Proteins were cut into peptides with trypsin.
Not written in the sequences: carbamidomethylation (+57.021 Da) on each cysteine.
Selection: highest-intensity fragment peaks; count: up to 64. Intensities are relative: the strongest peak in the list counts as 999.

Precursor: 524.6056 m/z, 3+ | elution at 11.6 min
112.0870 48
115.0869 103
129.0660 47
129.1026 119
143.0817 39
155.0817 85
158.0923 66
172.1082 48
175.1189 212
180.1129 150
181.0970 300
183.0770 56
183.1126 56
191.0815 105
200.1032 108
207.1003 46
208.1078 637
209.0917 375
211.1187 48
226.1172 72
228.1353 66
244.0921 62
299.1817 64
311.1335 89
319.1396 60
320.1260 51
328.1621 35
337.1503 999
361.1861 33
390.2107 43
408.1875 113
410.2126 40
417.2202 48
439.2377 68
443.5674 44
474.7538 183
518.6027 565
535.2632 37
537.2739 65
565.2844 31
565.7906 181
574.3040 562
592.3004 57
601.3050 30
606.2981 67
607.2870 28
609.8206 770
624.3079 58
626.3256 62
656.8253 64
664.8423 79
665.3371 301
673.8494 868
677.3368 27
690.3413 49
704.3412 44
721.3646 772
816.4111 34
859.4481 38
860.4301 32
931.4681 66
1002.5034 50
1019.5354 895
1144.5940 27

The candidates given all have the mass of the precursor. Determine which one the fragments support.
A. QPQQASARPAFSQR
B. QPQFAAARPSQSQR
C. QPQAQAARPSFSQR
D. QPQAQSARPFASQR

Select C (QPQAQAARPSFSQR). Count the b and y ions that match: 7 for A, 5 for B, 13 for C and 7 for D.

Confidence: 99%
Marked peaks: 112.0870 immonium R-NH3, 115.0869 AA-CO internal, 143.0817 AA internal, 158.0923 y1-NH3, 172.1082 QA-CO internal, 175.1189 y1, 200.1032 QA internal, 208.1078 b2-H2O, 209.0917 b2-NH3, 226.1172 b2, 299.1817 AAR internal, 328.1621 QAQ internal, 337.1503 b3-NH3, 361.1861 y6^2, 390.2107 y3, 408.1875 b4-NH3, 417.2202 b8-H2O^2, 439.2377 y7^2, 474.7538 b9^2, 518.6027 precursor-H2O^3, 535.2632 b5-H2O, 537.2739 y4, 565.7906 y10-NH3^2, 574.3040 y10^2, 601.3050 y11-NH3^2, 606.2981 b6-H2O, 607.2870 b6-NH3, 609.8206 y11^2, 624.3079 b6, 626.3256 b12-H2O^2, 664.8423 y12-H2O^2, 665.3371 y12-NH3^2, 673.8494 y12^2, 677.3368 b7-H2O, 690.3413 b13-H2O^2, 704.3412 y6-NH3, 721.3646 y6, 859.4481 y7-H2O, 860.4301 y7-NH3, 931.4681 b9-NH3, 1002.5034 y9-NH3, 1019.5354 y9